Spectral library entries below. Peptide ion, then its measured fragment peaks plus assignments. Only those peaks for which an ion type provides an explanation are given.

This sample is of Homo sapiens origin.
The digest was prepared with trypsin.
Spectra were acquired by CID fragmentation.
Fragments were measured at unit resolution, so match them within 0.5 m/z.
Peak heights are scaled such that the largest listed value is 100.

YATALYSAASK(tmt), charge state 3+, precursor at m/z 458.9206
453.05 (100) p-H2O^3
500.43 (99) b10^2
561.96 (74) y9-H2O^2
412.45 (69) b8-H2O^2
463.31 (62) y2
376.30 (51) y1
841.39 (47) b8
421.37 (45) b8^2
534.35 (39) y3
571.01 (37) y9^2
842.41 (25) b8 M+1
683.32 (20) b6
346.78 (19) y5^2
464.30 (17) y2 M+1
235.16 (15) b2
428.41 (14) y6^2
823.43 (11) b8-H2O
207.14 (11) a2
535.33 (10) y3 M+1
912.36 (9) b9
Assignment confidence: very strong

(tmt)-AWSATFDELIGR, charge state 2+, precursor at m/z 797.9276
1008.43 (100) b7
587.29 (76) y5
1009.40 (41) b7 M+1
789.09 (40) p-H2O^2
1294.56 (32) y11
1108.59 (26) y10
1137.46 (26) b8
950.57 (25) y8
487.25 (19) b2
458.27 (18) y4
588.27 (16) y5 M+1
645.36 (15) b4
1109.54 (15) y10 M+1
1250.70 (15) b9
1295.53 (15) y11 M+1
301.27 (14) b1
893.42 (14) b6
574.39 (14) b3
1138.46 (12) b8 M+1
849.39 (12) y7
1021.57 (12) y9
Assignment confidence: very strong